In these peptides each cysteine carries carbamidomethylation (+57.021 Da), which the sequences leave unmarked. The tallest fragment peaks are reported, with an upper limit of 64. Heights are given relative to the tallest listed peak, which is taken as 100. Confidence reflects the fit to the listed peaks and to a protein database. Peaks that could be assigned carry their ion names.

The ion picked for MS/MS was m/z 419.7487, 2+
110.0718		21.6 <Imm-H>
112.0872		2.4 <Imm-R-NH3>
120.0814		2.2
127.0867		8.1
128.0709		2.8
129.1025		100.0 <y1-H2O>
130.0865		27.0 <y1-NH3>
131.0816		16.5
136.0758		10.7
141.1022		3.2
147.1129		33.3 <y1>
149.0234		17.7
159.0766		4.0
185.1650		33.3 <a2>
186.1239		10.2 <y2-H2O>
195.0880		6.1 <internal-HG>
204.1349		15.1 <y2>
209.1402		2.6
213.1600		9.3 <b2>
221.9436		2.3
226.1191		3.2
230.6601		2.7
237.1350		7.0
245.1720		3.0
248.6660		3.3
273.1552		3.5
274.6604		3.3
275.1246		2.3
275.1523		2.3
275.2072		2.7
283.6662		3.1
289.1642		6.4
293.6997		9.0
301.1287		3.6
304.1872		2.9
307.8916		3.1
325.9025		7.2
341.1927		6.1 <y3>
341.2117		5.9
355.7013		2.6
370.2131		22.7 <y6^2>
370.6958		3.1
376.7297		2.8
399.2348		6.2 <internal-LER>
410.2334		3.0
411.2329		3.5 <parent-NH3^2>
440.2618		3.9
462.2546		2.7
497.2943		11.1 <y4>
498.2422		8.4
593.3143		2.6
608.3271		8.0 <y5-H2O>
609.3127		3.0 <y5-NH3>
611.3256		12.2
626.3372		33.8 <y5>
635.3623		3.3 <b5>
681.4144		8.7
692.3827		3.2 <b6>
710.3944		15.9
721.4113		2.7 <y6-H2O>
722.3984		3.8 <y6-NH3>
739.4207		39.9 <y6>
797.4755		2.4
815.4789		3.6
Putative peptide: VLERHGK (almost certain)
Modifications: none
Elemental formula: C36H63N13O10
Calculated monoisotopic mass: 837.4821 Da
Error: +0.9 ppm
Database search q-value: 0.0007
Protein match: Vesicle-associated membrane protein 5 (Vamp5, Q9Z2P8)
Protein positions: 27-33

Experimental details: Taxon: Mus musculus. Sample conditions: fraction: SAX fraction pH 11. Protein cleavage by trypsin. The peptide ions were fragmented by HCD.